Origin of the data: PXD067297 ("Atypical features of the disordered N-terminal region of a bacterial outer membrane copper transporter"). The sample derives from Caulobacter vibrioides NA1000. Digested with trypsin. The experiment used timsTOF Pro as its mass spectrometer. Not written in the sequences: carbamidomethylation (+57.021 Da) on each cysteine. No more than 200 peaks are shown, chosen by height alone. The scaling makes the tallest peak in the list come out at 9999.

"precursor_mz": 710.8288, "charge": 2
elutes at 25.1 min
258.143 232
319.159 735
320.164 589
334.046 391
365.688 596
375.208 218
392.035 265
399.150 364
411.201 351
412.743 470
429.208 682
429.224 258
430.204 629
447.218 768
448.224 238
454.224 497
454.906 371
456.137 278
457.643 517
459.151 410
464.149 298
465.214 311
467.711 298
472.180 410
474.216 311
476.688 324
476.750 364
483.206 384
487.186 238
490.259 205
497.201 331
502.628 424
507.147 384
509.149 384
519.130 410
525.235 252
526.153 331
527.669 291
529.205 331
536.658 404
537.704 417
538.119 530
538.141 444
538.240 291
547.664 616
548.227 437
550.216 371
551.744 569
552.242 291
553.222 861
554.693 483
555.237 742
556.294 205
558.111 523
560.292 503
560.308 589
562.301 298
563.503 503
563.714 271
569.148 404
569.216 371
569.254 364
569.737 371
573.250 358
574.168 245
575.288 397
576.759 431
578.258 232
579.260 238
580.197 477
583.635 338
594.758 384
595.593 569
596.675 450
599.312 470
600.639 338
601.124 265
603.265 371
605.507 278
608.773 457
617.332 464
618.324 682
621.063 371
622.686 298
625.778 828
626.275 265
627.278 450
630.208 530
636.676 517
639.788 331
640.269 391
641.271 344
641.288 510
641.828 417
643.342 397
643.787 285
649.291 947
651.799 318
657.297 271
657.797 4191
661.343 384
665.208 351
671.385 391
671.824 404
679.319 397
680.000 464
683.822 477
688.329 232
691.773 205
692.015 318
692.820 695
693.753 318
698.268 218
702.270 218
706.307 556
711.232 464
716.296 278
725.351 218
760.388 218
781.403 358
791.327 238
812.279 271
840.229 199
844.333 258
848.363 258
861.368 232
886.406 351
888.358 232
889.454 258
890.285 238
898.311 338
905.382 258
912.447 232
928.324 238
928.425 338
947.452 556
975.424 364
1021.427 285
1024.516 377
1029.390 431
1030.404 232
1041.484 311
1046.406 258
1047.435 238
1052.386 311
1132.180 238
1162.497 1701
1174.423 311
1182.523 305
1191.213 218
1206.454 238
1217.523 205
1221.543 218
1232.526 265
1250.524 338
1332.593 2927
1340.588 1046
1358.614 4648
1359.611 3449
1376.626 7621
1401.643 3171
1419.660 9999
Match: VASVDTYTLQDGK and an aluminium ion in place of three protons (+23.958 Da), position not fixed by the fragments
Conf.: 35%
Lower-ranked matches: anything else - 65%
Measured neutral mass: 1419.643 Da
Peak annotations:
258.143 → b3
319.159 → y3
429.208 → y4-18
447.218 → y4
448.224 → y4 iso1
454.224 → y8-18^2
560.308 → y5
573.250 → y10-18^2
625.778 → y11^2
626.275 → y11^2 iso1
643.342 → y6-18
661.343 → y6
861.368 → b8
1047.435 → y9-17
1217.523 → b11
1232.526 → y11-18
1250.524 → y11